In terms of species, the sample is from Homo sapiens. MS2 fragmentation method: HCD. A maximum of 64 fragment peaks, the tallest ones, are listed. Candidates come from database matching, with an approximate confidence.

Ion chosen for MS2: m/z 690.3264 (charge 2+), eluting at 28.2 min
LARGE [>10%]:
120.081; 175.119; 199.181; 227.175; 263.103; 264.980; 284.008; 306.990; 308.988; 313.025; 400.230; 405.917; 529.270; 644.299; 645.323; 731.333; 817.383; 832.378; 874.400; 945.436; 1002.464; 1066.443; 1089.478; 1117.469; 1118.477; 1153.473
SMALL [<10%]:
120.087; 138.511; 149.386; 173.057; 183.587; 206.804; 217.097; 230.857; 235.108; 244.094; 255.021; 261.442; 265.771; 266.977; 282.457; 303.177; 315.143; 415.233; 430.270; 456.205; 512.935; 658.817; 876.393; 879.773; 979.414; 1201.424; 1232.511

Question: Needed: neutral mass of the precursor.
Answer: 1378.638 Da, i.e. (m/z − 1.00728) × 2.

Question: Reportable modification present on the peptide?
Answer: Affirmative: oxidation on M5.

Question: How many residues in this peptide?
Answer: 12 residues long.

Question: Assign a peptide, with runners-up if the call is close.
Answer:
- LISSM[Oxidation]TSDEPQR (near certain, 99%)

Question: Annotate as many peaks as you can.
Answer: 175.119 -> y1 | 199.181 -> a2 | 227.175 -> b2 | 303.177 -> y2 | 400.230 -> y3 | 529.270 -> y4 | 644.299 -> y5 | 731.333 -> y6 | 832.378 -> y7 | 979.414 -> y8 | 1066.443 -> y9 | 1089.478 -> y10-64 | 1153.473 -> y10

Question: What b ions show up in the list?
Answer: b2.

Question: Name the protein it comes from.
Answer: Protein FAN (NSMAF, Q92636), residues 839 to 850.